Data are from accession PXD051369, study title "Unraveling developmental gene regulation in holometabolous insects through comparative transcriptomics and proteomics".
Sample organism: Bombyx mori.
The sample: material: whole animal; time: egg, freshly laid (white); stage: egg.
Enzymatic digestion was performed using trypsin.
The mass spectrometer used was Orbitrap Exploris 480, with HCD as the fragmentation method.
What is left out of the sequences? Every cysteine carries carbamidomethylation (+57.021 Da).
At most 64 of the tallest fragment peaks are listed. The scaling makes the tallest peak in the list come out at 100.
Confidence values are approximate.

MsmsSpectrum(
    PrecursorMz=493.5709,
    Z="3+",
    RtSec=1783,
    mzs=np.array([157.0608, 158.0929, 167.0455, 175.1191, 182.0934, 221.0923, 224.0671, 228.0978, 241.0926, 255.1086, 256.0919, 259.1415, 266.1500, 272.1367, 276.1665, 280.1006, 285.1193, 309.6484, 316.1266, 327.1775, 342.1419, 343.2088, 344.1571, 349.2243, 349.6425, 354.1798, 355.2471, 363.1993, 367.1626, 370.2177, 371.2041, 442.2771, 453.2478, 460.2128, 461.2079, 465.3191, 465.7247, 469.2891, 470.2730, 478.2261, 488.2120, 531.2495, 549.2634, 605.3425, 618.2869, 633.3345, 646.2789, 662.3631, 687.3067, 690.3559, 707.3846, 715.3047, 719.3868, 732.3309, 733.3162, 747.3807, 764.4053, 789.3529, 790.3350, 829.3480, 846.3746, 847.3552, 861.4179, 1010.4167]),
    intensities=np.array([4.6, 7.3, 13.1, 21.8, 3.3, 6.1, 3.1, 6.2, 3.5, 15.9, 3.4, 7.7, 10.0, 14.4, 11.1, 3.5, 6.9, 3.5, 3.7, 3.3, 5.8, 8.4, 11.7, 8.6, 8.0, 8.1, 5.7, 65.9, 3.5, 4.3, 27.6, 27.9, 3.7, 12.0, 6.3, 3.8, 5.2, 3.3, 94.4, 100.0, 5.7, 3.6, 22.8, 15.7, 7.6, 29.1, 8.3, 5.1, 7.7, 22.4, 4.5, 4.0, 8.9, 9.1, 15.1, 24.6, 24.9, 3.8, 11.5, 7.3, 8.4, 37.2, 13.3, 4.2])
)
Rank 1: DRVVYGGNS[Dehydrated]ADSTR (prob. 90%)
PTMs: dehydration on S9
Elemental formula: C60H95N21O23
Intensity explained: 74%
Backbone bonds with an ion: 12 of 13
Neutral mass: 1477.691 Da
Peak identities: 158.0929 [y1-NH3+]; 175.1191 [y1+]; 221.0923 [internal YG]; 241.0926 [internal GNS[Dehydrated]]; 255.1086 [b2-NH3+]; 256.0919 [internal S[Dehydrated]AD]; 259.1415 [y2-NH3+]; 272.1367 [b2+]; 276.1665 [y2+]; 309.6484 [y6++]; 343.2088 [a3+]; 354.1798 [b3-NH3+]; 355.2471 [internal RVV]; 363.1993 [y3+]; 371.2041 [b3+]; 442.2771 [a4+]; 453.2478 [b4-NH3+]; 460.2128 [y4-H2O+]; 461.2079 [y4-NH3+]; 465.7247 [b9++]; 470.2730 [b4+]; 478.2261 [y4+]; 531.2495 [y5-H2O+]; 549.2634 [y5+]; 605.3425 [a5+]; 618.2869 [y6+]; 633.3345 [b5+]; 662.3631 [a6+]; 690.3559 [b6+]; 715.3047 [y7-NH3+]; 719.3868 [a7+]; 732.3309 [y7+]; 747.3807 [b7+]; 789.3529 [y8+]; 829.3480 [y9-NH3+]; 846.3746 [y9+]; 861.4179 [b8+]